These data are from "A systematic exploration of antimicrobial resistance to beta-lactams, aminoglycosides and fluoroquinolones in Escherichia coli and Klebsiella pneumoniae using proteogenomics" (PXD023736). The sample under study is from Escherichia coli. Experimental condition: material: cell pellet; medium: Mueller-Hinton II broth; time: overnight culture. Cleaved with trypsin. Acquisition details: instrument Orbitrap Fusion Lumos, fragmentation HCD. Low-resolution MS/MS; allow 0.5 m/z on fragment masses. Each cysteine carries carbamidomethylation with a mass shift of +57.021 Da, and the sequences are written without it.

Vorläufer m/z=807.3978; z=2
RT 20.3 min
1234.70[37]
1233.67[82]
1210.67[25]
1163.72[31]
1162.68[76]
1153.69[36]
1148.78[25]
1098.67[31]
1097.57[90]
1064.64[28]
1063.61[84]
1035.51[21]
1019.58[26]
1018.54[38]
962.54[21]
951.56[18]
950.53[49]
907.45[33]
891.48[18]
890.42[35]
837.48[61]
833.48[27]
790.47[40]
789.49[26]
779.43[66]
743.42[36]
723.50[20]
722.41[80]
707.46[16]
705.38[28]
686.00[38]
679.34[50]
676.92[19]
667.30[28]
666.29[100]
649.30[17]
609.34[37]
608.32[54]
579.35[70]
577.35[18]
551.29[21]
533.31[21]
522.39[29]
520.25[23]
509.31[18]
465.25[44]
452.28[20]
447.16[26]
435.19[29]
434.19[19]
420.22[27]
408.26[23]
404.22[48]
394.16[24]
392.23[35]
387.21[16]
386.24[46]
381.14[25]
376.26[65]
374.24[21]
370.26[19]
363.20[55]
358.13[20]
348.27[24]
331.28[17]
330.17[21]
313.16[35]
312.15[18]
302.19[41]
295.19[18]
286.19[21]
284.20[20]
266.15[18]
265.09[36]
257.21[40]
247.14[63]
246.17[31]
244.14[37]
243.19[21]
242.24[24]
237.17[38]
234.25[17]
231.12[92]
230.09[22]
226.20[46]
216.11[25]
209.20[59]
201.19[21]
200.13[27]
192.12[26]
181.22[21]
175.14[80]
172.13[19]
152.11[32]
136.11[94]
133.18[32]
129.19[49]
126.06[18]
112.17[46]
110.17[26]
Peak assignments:
  175.14 y1
  246.17 y2
  705.38 y5
  833.48 y6
  962.54 y7
  1063.61 y8
  1162.68 y9
  1233.67 y10
  686.00 y11(2+)
  244.14 b2
  381.14 b3
  452.28 b4
  551.29 b5
  226.20 b2-18
  363.20 b3-18
  434.19 b4-18
  435.19 b4-17
  533.31 b5-18
  216.11 a2
  110.17 imm. H
  1064.64 y8 isotope
  1163.72 y9 isotope
  1234.70 y10 isotope
Best match: DKHAVTEQWLCAR [very strong]
Mods: only the fixed ones | Explained intensity: 25% | Bonds covered: 9 of 12 | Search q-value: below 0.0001 | Species: Escherichia coli | Precursor neutral mass: 1612.781 Da | Order not shown by the fragments: D1-K2, W9-C11